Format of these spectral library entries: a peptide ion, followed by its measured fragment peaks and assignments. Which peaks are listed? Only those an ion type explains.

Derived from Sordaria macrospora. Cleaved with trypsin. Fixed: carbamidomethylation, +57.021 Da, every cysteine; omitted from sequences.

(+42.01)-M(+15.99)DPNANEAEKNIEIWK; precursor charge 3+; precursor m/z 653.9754
(147.113 11%) (y1)
(159.091 17%) (Imm-W)
(162.058 11%) (a1)
(185.092 7%) (internal-DP-CO)
(190.053 100%) (b1)
(212.103 9%) (internal-PN)
(213.087 7%) (internal-DP)
(241.081 9%) (b2-CH4SO)
(283.138 6%) (internal-PNA)
(287.069 5%) (b2-H2O)
(305.079 10%) (b2)
(316.165 5%) (y2-NH3)
(327.131 6%) (internal-DPN)
(333.191 36%) (y2)
(357.176 3%) (internal-NIE)
(398.167 7%) (internal-DPNA)
(446.275 11%) (y3)
(526.224 4%) (internal-PNANE)
(575.319 9%) (y4)
(688.398 3%) (y5)
(722.869 5%) (y12^2)
(779.887 3%) (y13^2)
(802.439 13%) (y6)
(819.911 4%) (y14-NH3^2)
(828.427 10%) (y14^2)
(885.923 6%) (y15^2)
(930.536 6%) (y7)
(1059.579 9%) (y8)
(1130.618 13%) (y9)
(1259.657 5%) (y10)
(1373.683 4%) (y11)
(1541.749 4%) (y13-NH3)
(1753.829 9%) (y15-NH3)
How sure: very strong

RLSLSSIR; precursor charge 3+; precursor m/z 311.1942
(86.097 100%) (Imm-L/I)
(112.087 5%) (Imm-R-NH3)
(129.113 1%) (a1)
(147.076 3%) (internal-SS-CO)
(158.092 4%) (y1-NH3)
(173.128 11%) (internal-LS-CO)
(175.071 2%) (internal-SS)
(175.119 32%) (y1)
(201.123 6%) (internal-LS)
(231.636 1%) (y4^2)
(242.196 5%) (a2)
(270.192 18%) (b2)
(271.176 4%) (y2-NH3)
(288.202 20%) (y2)
(329.229 17%) (a3)
(339.213 22%) (b3-H2O)
(340.197 3%) (b3-NH3)
(357.224 81%) (b3)
(375.234 46%) (y3)
(442.313 23%) (a4)
(444.253 5%) (y4-H2O)
(445.239 2%) (y4-NH3)
(452.296 1%) (b4-H2O)
(462.266 62%) (y4)
(470.307 27%) (b4)
(539.327 2%) (b5-H2O)
How sure: very strong

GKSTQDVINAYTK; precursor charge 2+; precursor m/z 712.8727
(101.069 4%) (Imm-Q)
(129.102 100%) (y1-H2O)
(130.086 9%) (y1-NH3)
(136.076 14%) (Imm-Y)
(147.113 16%) (y1)
(168.113 2%) (b2-H2O)
(169.097 9%) (b2-NH3)
(186.123 56%) (b2)
(215.103 3%) (internal-DV)
(228.134 2%) (internal-IN)
(230.150 8%) (y2-H2O)
(248.160 32%) (y2)
(255.145 12%) (b3-H2O)
(265.120 1%) (internal-YT)
(273.156 12%) (b3)
(356.194 2%) (b4-H2O)
(374.205 5%) (b4)
(411.223 15%) (y3)
(450.198 2%) (internal-NAYT)
(482.260 11%) (y4)
(502.261 1%) (b5)
(579.278 4%) (y5-NH3)
(596.304 28%) (y5)
(617.290 9%) (b6)
(684.354 3%) (y12^2)
(703.859 4%) (prec-H2O^2)
(709.388 27%) (y6)
(716.352 7%) (b7)
(808.455 19%) (y7)
(923.483 35%) (y8)
(943.472 6%) (b9)
(1014.521 11%) (b10)
(1034.522 10%) (y9-NH3)
(1051.540 16%) (y9)
(1152.585 26%) (y10)
(1177.578 8%) (b11)
(1221.618 10%) (y11-H2O)
(1222.585 3%) (y11-NH3)
(1239.619 56%) (y11)
(1278.623 3%) (b12)
How sure: very strong

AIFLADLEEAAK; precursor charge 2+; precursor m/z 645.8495
(120.081 74%) (Imm-F)
(129.102 7%) (y1-H2O)
(130.086 2%) (y1-NH3)
(147.112 6%) (y1)
(157.134 80%) (a2)
(185.129 54%) (b2)
(201.123 5%) (y2-NH3)
(218.150 8%) (y2)
(229.118 9%) (internal-DL)
(233.165 48%) (internal-IF-CO)
(243.133 3%) (internal-LE)
(259.094 2%) (internal-EE)
(261.160 20%) (internal-IF)
(289.187 13%) (y3)
(300.155 10%) (internal-LAD)
(312.119 1%) (internal-EEA-H2O)
(330.129 2%) (internal-EEA)
(332.196 45%) (b3)
(358.161 2%) (internal-DLE)
(400.220 2%) (y4-H2O)
(417.283 2%) (a4)
(418.229 15%) (y4)
(429.198 4%) (internal-ADLE)
(443.211 2%) (internal-LEEA)
(445.282 4%) (b4)
(447.226 5%) (internal-FLAD)
(487.206 2%) (internal-DLEE)
(529.264 2%) (y5-H2O)
(547.274 9%) (y5)
(660.354 23%) (y6)
(775.382 31%) (y7)
(846.421 100%) (y8)
(959.505 46%) (y9)
(1106.571 45%) (y10)
How sure: very strong

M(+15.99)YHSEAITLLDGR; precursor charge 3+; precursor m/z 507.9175
(175.119 10%) (y1)
(187.144 33%) (internal-IT-CO)
(197.128 2%) (internal-IT-H2O)
(199.180 6%) (internal-LL-CO)
(215.114 7%) (y2-NH3)
(215.139 13%) (internal-IT)
(225.099 3%) (internal-HS)
(227.176 2%) (internal-LL)
(232.140 100%) (y2)
(283.113 2%) (a2)
(301.128 2%) (internal-YH)
(311.106 1%) (b2)
(330.141 4%) (y3-NH3)
(347.167 42%) (y3)
(354.141 1%) (internal-HSE)
(384.169 3%) (b3-CH4SO)
(425.178 5%) (internal-HSEA)
(430.155 2%) (b3-H2O)
(443.224 2%) (y4-NH3)
(448.166 9%) (b3)
(460.251 90%) (y4)
(535.199 3%) (b4)
(573.336 52%) (y5)
(636.246 2%) (a5)
(646.229 8%) (b5-H2O)
(656.375 2%) (y6-H2O)
(664.239 22%) (b5)
(674.383 66%) (y6)
(707.280 10%) (a6)
(717.264 6%) (b6-H2O)
(735.275 74%) (b6)
(820.362 5%) (a7)
(848.356 24%) (b7)
(931.398 22%) (b8-H2O)
How sure: very strong